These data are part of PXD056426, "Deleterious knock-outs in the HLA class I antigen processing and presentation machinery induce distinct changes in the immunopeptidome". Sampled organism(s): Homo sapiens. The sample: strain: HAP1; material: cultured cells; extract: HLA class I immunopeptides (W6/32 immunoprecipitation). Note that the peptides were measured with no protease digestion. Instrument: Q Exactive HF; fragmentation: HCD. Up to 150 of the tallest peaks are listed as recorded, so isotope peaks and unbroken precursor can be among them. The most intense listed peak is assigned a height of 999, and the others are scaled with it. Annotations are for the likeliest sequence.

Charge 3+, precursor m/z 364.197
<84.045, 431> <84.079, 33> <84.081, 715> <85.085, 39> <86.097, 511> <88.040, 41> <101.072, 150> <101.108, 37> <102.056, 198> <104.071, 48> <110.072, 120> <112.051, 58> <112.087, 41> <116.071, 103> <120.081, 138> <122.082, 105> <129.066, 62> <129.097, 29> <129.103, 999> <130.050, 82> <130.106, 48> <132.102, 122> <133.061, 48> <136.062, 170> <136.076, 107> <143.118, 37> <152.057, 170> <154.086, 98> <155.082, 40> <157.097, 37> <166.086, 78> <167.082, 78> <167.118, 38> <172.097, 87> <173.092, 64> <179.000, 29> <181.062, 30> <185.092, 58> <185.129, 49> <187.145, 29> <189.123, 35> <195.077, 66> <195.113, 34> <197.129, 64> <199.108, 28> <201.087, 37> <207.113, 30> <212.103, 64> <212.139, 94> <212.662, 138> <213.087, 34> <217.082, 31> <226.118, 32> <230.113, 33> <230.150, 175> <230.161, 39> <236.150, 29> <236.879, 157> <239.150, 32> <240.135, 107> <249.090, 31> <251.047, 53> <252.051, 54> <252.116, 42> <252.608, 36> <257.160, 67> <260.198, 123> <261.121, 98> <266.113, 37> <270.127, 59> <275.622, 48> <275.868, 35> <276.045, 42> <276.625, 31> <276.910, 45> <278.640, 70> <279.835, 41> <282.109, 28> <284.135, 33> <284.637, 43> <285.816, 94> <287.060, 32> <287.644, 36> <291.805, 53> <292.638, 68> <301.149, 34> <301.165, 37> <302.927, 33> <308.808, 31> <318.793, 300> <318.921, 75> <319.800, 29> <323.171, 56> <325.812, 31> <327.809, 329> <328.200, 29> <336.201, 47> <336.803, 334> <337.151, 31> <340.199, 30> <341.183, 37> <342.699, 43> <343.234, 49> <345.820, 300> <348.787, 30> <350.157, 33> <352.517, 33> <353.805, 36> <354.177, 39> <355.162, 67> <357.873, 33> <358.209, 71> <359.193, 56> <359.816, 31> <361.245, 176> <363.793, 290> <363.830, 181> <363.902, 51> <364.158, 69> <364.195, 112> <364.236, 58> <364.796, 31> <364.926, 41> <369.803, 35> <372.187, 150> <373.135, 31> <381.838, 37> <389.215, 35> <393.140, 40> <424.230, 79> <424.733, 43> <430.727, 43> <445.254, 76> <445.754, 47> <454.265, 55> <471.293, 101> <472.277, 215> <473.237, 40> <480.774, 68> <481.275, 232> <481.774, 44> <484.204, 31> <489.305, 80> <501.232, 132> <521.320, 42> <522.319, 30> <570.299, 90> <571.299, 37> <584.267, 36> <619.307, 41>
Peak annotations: 132.102 = y1 +I; 260.198 = y2 +K; 361.245 = y3 +T; 489.305 = y4 +Q; 257.160 = b2 +KQ; 372.187 = b3 +D; 501.232 = b4 +E; 343.234 = y3-H2O; 471.293 = y4-H2O; 472.277 = y4-NH3; 236.150 = y4-H2O²⁺; 239.150 = b2-H2O; 240.135 = b2-NH3; 120.081 = b2-H2O²⁺; 354.177 = b3-H2O; 355.162 = b3-NH3; 484.204 = b4-NH3; 584.267 = b5-H2O; 292.638 = b5-H2O²⁺; 101.108 = a1; 473.237 = a4; 364.195 = parent³⁺; 84.045 = immonium E-H2O; 84.081 = immonium K-NH3; 86.097 = immonium L/I; 88.040 = immonium D; 101.072 = immonium Q; 102.056 = immonium E; 85.085 = immonium K-NH3 M+1
Assignment: KQDETQTKI
Confidence: almost certain
PTMs: none | Molecular formula: C45H79N13O18 | Matched intensity: 31% | From protein: Catenin alpha-1 (CTNNA1, P35221) | Position in protein: 874-882 | Taxon: Homo sapiens | Order not shown by the fragments: K1-Q2